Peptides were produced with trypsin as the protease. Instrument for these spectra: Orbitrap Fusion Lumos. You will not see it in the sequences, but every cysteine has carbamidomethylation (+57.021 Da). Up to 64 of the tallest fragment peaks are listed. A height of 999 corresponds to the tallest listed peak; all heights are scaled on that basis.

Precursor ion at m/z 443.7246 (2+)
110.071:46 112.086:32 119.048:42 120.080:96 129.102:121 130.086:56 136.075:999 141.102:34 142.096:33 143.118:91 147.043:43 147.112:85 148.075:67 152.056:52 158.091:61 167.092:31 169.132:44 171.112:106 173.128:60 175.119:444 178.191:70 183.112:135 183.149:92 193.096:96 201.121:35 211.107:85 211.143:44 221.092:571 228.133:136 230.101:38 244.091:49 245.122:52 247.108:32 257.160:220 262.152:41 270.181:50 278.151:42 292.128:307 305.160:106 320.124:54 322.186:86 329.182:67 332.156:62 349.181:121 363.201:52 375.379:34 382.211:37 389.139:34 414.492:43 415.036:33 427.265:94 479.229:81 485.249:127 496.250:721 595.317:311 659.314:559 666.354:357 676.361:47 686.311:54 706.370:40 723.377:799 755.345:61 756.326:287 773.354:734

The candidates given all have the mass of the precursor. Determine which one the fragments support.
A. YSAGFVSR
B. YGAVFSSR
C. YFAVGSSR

The answer is B, YGAVFSSR. Matched b and y ion counts: 3 for A, 9 for B and 4 for C.

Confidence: 99%
Annotation:
m/z 136.075: imm. Y
m/z 723.377: y7
m/z 496.250: y4
m/z 221.092: b2
m/z 175.119: y1
m/z 666.354: y6
m/z 595.317: y5
m/z 292.128: b3
m/z 228.133: internal-GAV
m/z 349.181: y3
m/z 171.112: internal-AV
m/z 193.096: a2
m/z 120.080: imm. F
m/z 143.118: internal-AV-CO
m/z 332.156: y3-NH3
m/z 158.091: y1-NH3
m/z 245.122: y2-NH3
m/z 262.152: y2
m/z 112.086: imm. R-NH3